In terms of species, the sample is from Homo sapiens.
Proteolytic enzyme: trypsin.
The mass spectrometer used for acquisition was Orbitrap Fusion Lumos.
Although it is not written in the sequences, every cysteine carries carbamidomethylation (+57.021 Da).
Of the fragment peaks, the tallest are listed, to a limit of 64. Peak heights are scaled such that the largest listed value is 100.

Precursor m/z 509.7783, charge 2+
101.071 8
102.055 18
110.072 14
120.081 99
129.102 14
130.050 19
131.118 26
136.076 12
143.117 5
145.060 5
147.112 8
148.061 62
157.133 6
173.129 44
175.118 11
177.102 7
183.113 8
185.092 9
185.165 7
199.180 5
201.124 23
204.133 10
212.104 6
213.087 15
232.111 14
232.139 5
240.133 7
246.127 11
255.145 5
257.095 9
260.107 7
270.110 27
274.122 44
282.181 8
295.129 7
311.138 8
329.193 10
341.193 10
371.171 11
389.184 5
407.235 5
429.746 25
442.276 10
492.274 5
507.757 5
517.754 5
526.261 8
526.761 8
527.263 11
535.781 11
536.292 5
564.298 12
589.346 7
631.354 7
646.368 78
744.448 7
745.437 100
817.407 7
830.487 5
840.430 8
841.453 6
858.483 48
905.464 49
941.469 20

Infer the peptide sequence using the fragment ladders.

The precursor is at m/z 509.7783, its charge is 2+, and its neutral mass is 1017.542 Da.

y ions in order from the C-terminus, measured from water plus a proton (19.018):
y1 175.118: +156.100 = R
y3 329.193: +154.075 = a gap that could be G + P
y4 442.276: +113.083 = L/I
y5 589.346: +147.070 = F
y6 646.368: +57.022 = G
y7 745.437: +99.069 = V
y8 905.464: +160.027 = C(+57.02)
From the end of the y ladder to the whole peptide (MH+): 113.09 = L/I

Partial sequence: LCVGFL[154.075]R. Read L as L or I.

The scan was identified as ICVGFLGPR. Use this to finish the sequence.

- GP: calculated 154.074, observed 154.075
Peptide mass: 1017.543 Da (calculated).

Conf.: very high
What each peak is: immonium F 120.081 | y1 175.118 | a2 246.127 | y2-NH3 255.145 | b2 274.122 | y3 329.193 | y4 442.276 | y5 589.346 | y6 646.368 | y7 745.437 | y8 905.464